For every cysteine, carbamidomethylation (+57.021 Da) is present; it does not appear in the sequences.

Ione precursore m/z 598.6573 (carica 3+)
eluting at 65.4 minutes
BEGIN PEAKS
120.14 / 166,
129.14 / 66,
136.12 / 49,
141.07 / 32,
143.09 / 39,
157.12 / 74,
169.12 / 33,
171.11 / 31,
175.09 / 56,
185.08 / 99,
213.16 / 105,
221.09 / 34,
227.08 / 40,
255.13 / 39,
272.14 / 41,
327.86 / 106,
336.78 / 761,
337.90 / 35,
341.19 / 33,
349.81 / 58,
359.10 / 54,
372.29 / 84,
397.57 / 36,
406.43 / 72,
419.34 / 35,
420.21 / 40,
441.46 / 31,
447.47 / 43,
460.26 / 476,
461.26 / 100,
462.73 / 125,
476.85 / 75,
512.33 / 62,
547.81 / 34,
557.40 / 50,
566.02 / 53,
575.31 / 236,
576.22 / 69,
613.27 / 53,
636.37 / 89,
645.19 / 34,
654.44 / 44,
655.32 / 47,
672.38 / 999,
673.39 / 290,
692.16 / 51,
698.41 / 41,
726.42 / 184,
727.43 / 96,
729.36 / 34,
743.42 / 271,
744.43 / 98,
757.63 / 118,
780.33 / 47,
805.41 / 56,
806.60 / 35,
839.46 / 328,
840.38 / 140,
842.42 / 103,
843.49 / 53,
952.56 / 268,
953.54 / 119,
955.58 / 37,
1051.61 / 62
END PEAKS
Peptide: FAAEHGIILVAPDTSPR
How sure: 99%
Competing matches: none close
Mods: none; Calculated mass: 1792.9472 Da; Precursor error: +1.6 ppm; Intensity explained: 75%; Bond coverage: 10 of 16; Protein match: S-formylglutathione hydrolase (fghA, A0A7Y7QYS4)
Peak annotations: immonium F = 120.14, y1-H2O = 157.12, y1 = 175.09, y2-NH3 = 255.13, y6(2+) = 336.78, y3-H2O = 341.19, y7(2+) = 372.29, b4 = 419.34, b8(2+) = 420.21, y4 = 460.26, y4 13C = 461.26, b9(2+) = 476.85, y5 = 575.31, y5 13C = 576.22, b6 = 613.27, y6-H2O = 654.44, y6-NH3 = 655.32, y6 = 672.38, y6 13C = 673.39, a7 = 698.41, b7 = 726.42, b7 13C = 727.43, y7 = 743.42, y7 13C = 744.43, b8 = 839.46, b8 13C = 840.38, y8 = 842.42, y8 13C = 843.49, b9 = 952.56, b9 13C = 953.54, y9 = 955.58, b10 = 1051.61

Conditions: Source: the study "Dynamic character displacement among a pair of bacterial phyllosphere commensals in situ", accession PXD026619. Organisms in this study: Rhizobium sp. Leaf68 and Sphingomonas sp. Leaf257. Protein cleavage by trypsin. Acquisition: HCD on Orbitrap Fusion. Fragment masses are of low resolution, good to about 0.5 m/z.